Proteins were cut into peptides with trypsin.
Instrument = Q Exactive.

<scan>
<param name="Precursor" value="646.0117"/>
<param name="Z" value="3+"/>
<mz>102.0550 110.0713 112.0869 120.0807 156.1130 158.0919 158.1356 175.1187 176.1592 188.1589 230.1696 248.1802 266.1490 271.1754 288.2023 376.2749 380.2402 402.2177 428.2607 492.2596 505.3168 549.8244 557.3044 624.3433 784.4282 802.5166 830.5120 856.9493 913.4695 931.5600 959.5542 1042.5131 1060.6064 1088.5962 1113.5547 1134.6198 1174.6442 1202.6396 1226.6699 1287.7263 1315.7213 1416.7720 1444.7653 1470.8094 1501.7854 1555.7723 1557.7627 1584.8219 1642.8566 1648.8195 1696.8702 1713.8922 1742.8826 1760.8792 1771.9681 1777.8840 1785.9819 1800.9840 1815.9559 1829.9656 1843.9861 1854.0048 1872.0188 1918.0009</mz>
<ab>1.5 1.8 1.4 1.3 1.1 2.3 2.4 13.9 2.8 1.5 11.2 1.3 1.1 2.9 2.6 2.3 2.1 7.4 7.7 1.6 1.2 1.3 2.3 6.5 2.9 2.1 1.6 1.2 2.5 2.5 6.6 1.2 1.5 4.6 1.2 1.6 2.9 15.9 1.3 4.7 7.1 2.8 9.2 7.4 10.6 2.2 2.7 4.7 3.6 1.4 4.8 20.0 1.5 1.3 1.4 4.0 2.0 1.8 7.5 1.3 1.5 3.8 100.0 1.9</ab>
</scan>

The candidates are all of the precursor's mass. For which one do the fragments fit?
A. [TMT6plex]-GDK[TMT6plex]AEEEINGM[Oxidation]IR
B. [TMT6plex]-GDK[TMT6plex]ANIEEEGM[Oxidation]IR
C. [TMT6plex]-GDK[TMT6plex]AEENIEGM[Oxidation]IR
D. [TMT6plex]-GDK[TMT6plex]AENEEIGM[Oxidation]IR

Chosen: C ([TMT6plex]-GDK[TMT6plex]AEENIEGM[Oxidation]IR). The b and y ion matches total 11 for A, 10 for B, 13 for C and 11 for D.

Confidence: 99%
Annotation: 175.1187 -> y1, 288.2023 -> y2, 492.2596 -> y4, 402.2177 -> b2, 380.2402 -> b3^2, 830.5120 -> b4, 959.5542 -> b5, 1088.5962 -> b6, 1202.6396 -> b7, 1315.7213 -> b8, 1444.7653 -> b9, 1501.7854 -> b10, 1648.8195 -> b11, 158.0919 -> y1-NH3, 271.1754 -> y2-NH3, 428.2607 -> y4-CH4SO, 557.3044 -> y5-CH4SO, 784.4282 -> y7-CH4SO, 913.4695 -> y8-CH4SO, 1042.5131 -> y9-CH4SO, 1113.5547 -> y10-CH4SO, 1470.8094 -> y11-CH4SO, 1584.8219 -> b11-CH4SO, 802.5166 -> a4, 931.5600 -> a5, 1060.6064 -> a6, 1174.6442 -> a7, 1287.7263 -> a8, 1416.7720 -> a9, 102.0550 -> imm. E, 112.0869 -> imm. R-NH3, 230.1696 -> whole tag